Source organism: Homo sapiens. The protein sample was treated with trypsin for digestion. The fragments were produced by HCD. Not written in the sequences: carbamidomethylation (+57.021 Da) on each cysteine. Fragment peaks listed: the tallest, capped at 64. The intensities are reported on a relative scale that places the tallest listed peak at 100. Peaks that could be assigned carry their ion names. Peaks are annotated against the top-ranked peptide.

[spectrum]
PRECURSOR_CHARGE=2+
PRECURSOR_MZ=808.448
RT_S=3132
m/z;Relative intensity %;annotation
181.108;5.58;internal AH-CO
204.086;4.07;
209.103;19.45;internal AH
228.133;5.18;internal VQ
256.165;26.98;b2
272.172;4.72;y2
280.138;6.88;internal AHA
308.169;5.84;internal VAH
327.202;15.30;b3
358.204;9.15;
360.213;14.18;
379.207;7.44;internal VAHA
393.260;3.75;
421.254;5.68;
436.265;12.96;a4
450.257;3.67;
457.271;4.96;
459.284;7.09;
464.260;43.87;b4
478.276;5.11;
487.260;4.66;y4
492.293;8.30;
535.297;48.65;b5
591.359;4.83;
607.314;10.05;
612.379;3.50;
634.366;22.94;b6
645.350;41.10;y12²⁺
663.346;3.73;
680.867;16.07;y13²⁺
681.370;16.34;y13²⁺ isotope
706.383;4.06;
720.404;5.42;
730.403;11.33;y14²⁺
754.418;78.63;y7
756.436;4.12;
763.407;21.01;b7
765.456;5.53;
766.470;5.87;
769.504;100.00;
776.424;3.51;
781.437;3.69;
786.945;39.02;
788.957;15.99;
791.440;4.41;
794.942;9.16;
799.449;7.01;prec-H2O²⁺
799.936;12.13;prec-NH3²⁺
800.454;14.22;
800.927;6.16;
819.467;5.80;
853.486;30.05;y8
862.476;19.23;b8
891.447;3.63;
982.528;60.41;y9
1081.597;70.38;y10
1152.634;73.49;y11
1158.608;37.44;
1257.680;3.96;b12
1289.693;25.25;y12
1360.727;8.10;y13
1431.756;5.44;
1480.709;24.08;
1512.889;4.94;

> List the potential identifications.
(+43.01)-IVAHAVEVPAVQSPR
P(correct): 99%

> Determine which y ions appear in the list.
y2, y4, y7, y8, y9, y10, y11, y12, y13 and y14.

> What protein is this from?
Sororin (CDCA5, Q96FF9), residues 63 to 77.

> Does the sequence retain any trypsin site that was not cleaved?
There are none.

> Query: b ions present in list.
b2, b3, b4, b5, b6, b7, b8 and b12.